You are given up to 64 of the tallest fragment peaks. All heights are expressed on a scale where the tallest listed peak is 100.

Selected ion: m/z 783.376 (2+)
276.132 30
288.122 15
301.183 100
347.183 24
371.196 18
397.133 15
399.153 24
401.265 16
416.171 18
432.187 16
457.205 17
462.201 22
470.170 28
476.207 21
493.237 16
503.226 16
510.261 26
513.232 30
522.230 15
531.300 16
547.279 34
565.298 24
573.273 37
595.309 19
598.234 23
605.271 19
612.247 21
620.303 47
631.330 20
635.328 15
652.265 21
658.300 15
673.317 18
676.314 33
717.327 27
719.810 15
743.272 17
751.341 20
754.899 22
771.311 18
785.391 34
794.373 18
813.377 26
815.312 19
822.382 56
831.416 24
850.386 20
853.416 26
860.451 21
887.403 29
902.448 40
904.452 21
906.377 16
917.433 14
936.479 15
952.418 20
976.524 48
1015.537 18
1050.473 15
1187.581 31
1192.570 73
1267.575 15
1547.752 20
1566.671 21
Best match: SQYGDLANWMVPGK
Match confidence: probable, 85%
Mods: none; Formula: C70H104N18O21S; Theoretical neutral mass: 1564.7344 Da; Bonds covered: 6 of 13; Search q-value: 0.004; Measured neutral mass: 1564.737 Da; Peptide ends: one end was not made by the enzyme
Fragment ions: 301.183 (y3), 902.448 (y8), 1187.581 (y11), 717.327 (b7-H2O), 831.416 (y7), 1015.537 (y9), 531.300 (y5)

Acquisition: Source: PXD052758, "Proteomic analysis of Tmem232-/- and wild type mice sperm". The sample under study is from Mus musculus. Proteins were proteolysed with trypsin. Which instrument? timsTOF Pro. These are deconvoluted peaks, so an ion of higher charge, the precursor included, can appear at its 1+ m/z.